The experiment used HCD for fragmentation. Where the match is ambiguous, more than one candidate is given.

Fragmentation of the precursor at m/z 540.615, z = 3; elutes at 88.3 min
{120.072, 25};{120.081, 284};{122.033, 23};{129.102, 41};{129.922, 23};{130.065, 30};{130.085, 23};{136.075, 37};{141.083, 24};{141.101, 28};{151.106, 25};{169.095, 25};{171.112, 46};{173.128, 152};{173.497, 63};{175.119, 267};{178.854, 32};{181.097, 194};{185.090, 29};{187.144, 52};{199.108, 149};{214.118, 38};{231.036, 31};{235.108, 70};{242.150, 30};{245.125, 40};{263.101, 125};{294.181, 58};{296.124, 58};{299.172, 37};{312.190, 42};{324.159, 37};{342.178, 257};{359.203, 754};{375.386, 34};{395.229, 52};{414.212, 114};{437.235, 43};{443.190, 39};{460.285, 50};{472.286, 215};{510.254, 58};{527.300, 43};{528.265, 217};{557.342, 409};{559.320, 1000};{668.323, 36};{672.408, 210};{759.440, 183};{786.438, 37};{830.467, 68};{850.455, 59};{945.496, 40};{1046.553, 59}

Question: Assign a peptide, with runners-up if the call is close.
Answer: FDPTITDASLSLPSR (99%)

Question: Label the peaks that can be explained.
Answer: 120.081 -> immonium F; 171.112 -> internal PT-CO; 175.119 -> y1; 181.097 -> internal PT-H2O; 199.108 -> internal PT; 235.108 -> a2; 245.125 -> y2-NH3; 263.101 -> b2; 294.181 -> internal PTI-H2O; 312.190 -> internal PTI; 342.178 -> y3-NH3; 359.203 -> y3; 443.190 -> b4-H2O; 472.286 -> y4; 528.265 -> internal PTITD; 559.320 -> y5; 672.408 -> y6; 759.440 -> y7; 830.467 -> y8; 945.496 -> y9; 1046.553 -> y10

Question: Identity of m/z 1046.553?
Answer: You are looking at y10 at m/z 1046.553, which corresponds to the last 10 residues (TDASLSLPSR), charge 1+.

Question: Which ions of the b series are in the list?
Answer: b2.

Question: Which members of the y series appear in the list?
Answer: y1, y3, y4, y5, y6, y7, y8, y9 and y10.

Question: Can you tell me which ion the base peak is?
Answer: The peak at m/z 559.320 belongs to y5, i.e. the last 5 residues (SLPSR), charge 1+.